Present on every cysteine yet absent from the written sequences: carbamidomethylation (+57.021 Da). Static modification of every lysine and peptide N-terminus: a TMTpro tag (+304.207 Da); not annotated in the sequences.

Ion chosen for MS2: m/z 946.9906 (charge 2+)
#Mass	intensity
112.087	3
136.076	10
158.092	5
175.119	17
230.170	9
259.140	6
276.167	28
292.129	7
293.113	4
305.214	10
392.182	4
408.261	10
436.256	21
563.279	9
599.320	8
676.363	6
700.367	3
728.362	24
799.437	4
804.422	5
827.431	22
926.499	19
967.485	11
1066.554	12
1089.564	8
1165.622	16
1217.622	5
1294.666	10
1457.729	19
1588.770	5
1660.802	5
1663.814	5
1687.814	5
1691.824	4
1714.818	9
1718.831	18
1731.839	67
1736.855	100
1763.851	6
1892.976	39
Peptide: MYEVVYQIGTETR
Est. probability: 99%
Chemical formula: C78[13C]7H134N18[15N]2O26S
Error: -0.4 ppm
Backbone bonds with an ion: 10 of 12
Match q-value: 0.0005
Species: Homo sapiens
Precursor neutral mass: 1891.967 Da
Order taken from the database: G9-E11
Fragment ions:
  175.119 y1
  276.167 y2
  563.279 y5
  676.363 y6
  804.422 y7
  967.485 y8
  1066.554 y9
  1165.622 y10
  1294.666 y11
  1457.729 y12
  436.256 b1
  599.320 b2
  728.362 b3
  827.431 b4
  926.499 b5
  1089.564 b6
  1217.622 b7
  158.092 y1-17
  259.140 y2-17
  408.261 a1
  700.367 a3
  799.437 a4
  1892.976 precursor
  292.129 int YQ
  293.113 int YE
  392.182 int YEV
  112.087 imm. R-17
  136.076 imm. Y
  305.214 intact tag

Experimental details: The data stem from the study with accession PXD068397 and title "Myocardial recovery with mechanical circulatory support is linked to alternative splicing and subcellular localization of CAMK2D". The origin of the sample is Homo sapiens. Protease: trypsin. Note that the instrument was Q Exactive HF-X. Peaks come from MaxQuant's processed lists, in which most multiply charged fragments are given as 1+.